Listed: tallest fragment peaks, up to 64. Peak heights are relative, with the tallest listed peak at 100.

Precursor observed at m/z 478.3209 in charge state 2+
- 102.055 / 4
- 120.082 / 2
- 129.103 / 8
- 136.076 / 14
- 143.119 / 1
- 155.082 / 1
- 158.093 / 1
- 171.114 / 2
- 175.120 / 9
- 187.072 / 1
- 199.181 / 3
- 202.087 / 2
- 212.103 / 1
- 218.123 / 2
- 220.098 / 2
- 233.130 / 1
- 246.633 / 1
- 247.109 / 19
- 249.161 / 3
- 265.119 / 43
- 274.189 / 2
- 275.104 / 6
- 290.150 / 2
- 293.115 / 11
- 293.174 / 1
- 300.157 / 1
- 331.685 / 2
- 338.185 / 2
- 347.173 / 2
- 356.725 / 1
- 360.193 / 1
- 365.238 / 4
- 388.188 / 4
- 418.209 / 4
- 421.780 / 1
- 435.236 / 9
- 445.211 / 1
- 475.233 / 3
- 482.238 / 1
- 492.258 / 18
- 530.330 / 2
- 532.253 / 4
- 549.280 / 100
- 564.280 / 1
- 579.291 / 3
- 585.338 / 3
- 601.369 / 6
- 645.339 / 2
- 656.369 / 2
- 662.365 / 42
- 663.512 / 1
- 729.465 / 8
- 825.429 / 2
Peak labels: 102.06 immonium E | 158.09 y1-NH3 | 175.12 y1 | 199.18 a2 | 356.73 y6-NH3++ | 365.24 y6++ | 421.78 y7++ | 530.33 y4 | 601.37 y5 | 729.47 y6
Suggested sequence: LLKAEILR (prob. 90%)
Modified residues: none | Chemical formula: C44H82N12O11 | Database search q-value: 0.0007 | Protein match: fructose-bisphosphate aldolase (DEACI_0562, A0A8S0WYF7) | Protein positions: 203-210 | Observed mass: 954.627 Da | Order not fixed by the main ion series: E5-L7
Likely also present: EYLGGPYR, 2+, precursor 477.74. Ions: 293.12 b2 | 338.19 y2 | 435.24 y3 | 492.26 y4 | 549.28 y5 | 662.37 y6 | 825.43 y7

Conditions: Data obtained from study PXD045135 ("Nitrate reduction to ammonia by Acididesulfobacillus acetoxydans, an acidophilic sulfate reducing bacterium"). Species sampled: Acididesulfobacillus acetoxydans. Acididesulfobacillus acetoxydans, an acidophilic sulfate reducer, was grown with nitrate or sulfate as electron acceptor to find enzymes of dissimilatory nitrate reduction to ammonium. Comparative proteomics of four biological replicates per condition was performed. Sample conditions: strain: DSM 29876; material: cells; medium: anoxic basal medium with glycerol and yeast extract; time: mid-exponential phase; treatment: nitrate as electron acceptor (20 mM nitrate). The peptides come from proteins digested with trypsin. Which instrument and fragmentation? Orbitrap Exploris 480 and HCD.